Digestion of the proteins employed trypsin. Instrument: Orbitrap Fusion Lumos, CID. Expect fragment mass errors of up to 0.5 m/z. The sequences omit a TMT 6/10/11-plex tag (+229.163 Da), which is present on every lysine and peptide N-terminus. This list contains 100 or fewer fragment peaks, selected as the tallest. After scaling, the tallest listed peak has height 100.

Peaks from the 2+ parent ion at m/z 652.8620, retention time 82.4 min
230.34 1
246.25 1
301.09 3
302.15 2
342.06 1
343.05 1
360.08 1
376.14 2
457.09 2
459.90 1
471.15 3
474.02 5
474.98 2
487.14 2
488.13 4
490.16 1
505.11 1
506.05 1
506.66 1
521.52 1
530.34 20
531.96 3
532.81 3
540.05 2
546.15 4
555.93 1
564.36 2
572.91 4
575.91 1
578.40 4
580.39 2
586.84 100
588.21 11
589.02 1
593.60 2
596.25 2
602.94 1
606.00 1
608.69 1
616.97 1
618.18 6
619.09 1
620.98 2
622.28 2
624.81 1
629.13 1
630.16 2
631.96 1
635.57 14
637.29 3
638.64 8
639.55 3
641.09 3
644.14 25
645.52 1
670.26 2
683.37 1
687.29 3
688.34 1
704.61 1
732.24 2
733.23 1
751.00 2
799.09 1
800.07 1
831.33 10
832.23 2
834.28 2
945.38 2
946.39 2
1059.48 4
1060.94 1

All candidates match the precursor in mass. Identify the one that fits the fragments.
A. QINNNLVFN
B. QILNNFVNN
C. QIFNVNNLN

It's C: QIFNVNNLN. b and y ions that find a matching peak: 3 for A, 2 for B and 12 for C.

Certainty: almost certain, 99%
Annotated peaks: y4 at 474.02, y6 at 687.29, b2 at 471.15, b3 at 618.18, b5 at 831.33, b6 at 945.38, b7 at 1059.48, y4-NH3 at 457.09, y6-NH3 at 670.26, y4 M+1 at 474.98, b3 M+1 at 619.09, y6 M+1 at 688.34, b5 M+1 at 832.23, b6 M+1 at 946.39